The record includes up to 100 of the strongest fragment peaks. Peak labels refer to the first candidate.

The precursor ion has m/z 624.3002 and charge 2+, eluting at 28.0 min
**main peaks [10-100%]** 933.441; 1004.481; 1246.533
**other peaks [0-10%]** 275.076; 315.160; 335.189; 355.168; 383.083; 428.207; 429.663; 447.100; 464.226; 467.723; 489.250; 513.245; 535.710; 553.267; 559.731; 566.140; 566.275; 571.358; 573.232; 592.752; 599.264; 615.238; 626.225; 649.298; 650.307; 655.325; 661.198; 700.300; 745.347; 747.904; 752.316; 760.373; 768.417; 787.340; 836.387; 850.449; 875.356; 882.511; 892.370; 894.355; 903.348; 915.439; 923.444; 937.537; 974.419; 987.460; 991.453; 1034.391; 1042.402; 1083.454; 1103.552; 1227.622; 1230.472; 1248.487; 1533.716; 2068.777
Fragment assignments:
| m/z | ion |
|---|---|
| 335.19 | y3 +TSK |
| 464.23 | y4 +E |
| 650.31 | y5 +W |
| 836.39 | y6 +W |
| 933.44 | y7 +P |
| 1004.48 | y8 +A |
| 1103.55 | y9 +V |
| 315.16 | b4 |
| 915.44 | y7-H2O |
| 987.46 | y8-NH3 |
| 700.30 | PWWET internal |
Peptide: GSVAPWWETSK
How sure: secure
Modified residues: none
Elemental formula: C58H82N14O17
Error: -9.9 ppm
Intensity explained: 57%
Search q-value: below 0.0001
Protein match: NodB homology domain-containing protein (PDIGIT_LOCUS4463, A0A9W4U9B0)
Taxon: Periconia digitata
Measured neutral mass: 1246.586 Da
Stretches of unproven order: G1-S2, T9-K11

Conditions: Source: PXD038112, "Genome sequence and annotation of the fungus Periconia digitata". The sample comes from Periconia digitata. The sample: strain: Y3 (CNCM I-4278); material: mycelium. Digestion: trypsin. Mass spectrometer used: timsTOF Pro.